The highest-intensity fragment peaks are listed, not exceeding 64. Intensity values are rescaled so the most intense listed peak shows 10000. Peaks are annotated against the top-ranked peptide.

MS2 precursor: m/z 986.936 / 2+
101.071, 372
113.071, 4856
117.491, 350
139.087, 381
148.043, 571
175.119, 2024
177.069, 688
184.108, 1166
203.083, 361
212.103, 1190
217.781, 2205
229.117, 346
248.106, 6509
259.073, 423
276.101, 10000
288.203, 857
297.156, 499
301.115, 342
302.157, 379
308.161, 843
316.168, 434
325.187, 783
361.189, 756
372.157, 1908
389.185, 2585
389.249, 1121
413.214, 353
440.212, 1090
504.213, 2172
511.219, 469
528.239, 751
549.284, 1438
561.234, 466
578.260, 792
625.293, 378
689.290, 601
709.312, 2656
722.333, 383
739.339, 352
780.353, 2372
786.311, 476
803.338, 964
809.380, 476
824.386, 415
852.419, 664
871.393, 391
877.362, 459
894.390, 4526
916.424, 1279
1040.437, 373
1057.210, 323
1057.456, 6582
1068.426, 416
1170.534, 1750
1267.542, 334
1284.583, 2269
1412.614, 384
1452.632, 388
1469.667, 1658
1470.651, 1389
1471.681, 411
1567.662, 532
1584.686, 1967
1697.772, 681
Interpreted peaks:
| m/z | ion |
|---|---|
| 175.119 | y1 +R |
| 288.203 | y2 +L |
| 389.249 | y3 +T |
| 549.284 | y4 +C[Carbamidomethyl] |
| 709.312 | y5 +C[Carbamidomethyl] |
| 780.353 | y6 +A |
| 894.390 | y7 +N |
| 1057.456 | y8 +Y |
| 1170.534 | y9 +I |
| 1284.583 | y10 +N |
| 1469.667 | y12 +GQ |
| 1584.686 | y13 +D |
| 1697.772 | y14 +L |
| 276.101 | b2 +[Carbamidomethyl]-M[Oxidation]A |
| 389.185 | b3 +L |
| 504.213 | b4 +D |
| 561.234 | b5 +G |
| 689.290 | b6 +Q |
| 803.338 | b7 +N |
| 916.424 | b8 +I |
| 877.362 | y7-17 |
| 1040.437 | y8-17 |
| 1267.542 | y10-17 |
| 1452.632 | y12-17 |
| 1567.662 | y13-17 |
| 212.103 | b2-64 |
| 325.187 | b3-64 |
| 440.212 | b4-64 |
| 625.293 | b6-64 |
| 739.339 | b7-64 |
| 786.311 | b7-17 |
| 852.419 | b8-64 |
| 177.069 | a1 |
| 248.106 | a2 |
| 361.189 | a3 |
| 229.117 | LD internal |
| 301.115 | DGQ internal |
| 413.214 | GQNI internal |
| 101.071 | imm. Q |
Candidate: [Carbamidomethyl]-M[Oxidation]ALDGQNIYNAC[Carbamidomethyl]C[Carbamidomethyl]TLR (0.60)

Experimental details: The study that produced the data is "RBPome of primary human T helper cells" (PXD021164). Sample species: Homo sapiens. Recorded for this sample: material: CD4+ T helper cells (TH0 culture); treatment: UV crosslinking; extract: oligo-dT RNA interactome capture eluate, RNase treated. Proteins were subjected to digestion with trypsin. The mass spectrometer used was Q Exactive HF, with HCD as the fragmentation method.